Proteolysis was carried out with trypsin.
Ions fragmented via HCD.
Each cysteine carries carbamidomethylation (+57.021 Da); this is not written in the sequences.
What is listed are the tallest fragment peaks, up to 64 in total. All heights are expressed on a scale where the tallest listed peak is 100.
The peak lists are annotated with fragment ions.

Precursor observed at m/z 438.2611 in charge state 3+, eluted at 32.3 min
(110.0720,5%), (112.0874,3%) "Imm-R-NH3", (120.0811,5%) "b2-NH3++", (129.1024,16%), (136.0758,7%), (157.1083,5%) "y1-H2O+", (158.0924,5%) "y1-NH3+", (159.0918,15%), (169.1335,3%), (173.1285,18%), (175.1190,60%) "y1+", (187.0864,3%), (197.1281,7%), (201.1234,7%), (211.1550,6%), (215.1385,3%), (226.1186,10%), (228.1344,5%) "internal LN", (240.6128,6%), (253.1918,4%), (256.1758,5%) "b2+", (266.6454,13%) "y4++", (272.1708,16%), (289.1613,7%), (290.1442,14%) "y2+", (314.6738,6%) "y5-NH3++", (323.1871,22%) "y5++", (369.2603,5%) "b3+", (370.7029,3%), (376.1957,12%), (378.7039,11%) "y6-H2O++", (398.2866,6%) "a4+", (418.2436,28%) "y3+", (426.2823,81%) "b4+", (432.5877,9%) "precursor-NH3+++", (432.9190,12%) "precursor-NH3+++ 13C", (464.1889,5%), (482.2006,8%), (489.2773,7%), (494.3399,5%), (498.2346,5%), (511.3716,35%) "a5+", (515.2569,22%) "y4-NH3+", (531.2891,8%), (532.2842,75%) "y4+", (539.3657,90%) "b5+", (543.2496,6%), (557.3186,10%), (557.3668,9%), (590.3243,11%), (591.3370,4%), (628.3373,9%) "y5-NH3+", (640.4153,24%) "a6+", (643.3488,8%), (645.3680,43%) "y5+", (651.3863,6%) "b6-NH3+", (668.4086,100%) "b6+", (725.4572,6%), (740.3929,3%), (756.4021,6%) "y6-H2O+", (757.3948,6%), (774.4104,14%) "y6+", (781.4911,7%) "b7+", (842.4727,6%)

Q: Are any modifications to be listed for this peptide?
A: None.

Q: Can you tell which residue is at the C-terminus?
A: R, that is, arginine.

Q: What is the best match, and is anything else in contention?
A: RVLGLELNKDR
Confidence: confident